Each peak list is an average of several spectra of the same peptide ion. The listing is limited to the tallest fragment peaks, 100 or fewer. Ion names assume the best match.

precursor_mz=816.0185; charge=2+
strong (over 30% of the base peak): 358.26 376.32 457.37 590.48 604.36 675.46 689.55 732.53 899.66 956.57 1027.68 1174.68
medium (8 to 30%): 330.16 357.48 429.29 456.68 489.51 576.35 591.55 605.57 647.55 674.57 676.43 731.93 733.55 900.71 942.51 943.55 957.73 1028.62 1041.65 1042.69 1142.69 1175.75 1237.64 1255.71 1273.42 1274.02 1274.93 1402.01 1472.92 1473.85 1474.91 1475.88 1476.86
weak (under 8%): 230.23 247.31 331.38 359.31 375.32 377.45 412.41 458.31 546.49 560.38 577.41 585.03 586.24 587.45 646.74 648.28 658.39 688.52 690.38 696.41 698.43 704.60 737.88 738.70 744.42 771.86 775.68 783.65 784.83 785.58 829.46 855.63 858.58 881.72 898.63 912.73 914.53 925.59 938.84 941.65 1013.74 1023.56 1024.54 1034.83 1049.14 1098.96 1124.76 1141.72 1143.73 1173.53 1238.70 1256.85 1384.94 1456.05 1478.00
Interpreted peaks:
mz,ion
376.32,y(1) +K[TMT6plex]
489.51,y(2) +L
590.48,y(3) +T
689.55,y(4) +V
899.66,y(6) +PI
956.57,y(7) +G
1027.68,y(8) +A
1174.68,y(9) +F
1274.02,y(10) +V
358.26,b(1) +[TMT6plex]-Q
457.37,b(2) +V
604.36,b(3) +F
675.46,b(4) +A
732.53,b(5) +G
829.46,b(6) +P
942.51,b(7) +I
1041.65,b(8) +V
1142.69,b(9) +T
1255.71,b(10) +L
785.58,y(5)-NH3
881.72,y(6)-H2O
658.39,b(4)-NH3
925.59,b(7)-NH3
1124.76,b(9)-H2O
330.16,a(1)
429.29,a(2)
576.35,a(3)
647.55,a(4)
377.45,y(1) 13C
458.31,b(2) 13C
591.55,y(3) 13C
676.43,b(4) 13C
690.38,y(4) 13C
733.55,b(5) 13C
900.71,y(6) 13C
943.55,b(7) 13C
957.73,y(7) 13C
1028.62,y(8) 13C
1042.69,b(8) 13C
1143.73,b(9) 13C
1175.75,y(9) 13C
1274.93,y(10) 13C
Rank 1: [TMT6plex]-QVFAGPIVTLK[TMT6plex]
Reliability: near certain
Monoisotopic mass: 1630.0224 Da
Bonds covered: 10 of 10

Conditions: Sample source (organism): Zea mays. Acquired with CID fragmentation. Fragment m/z values are accurate only to about 0.5.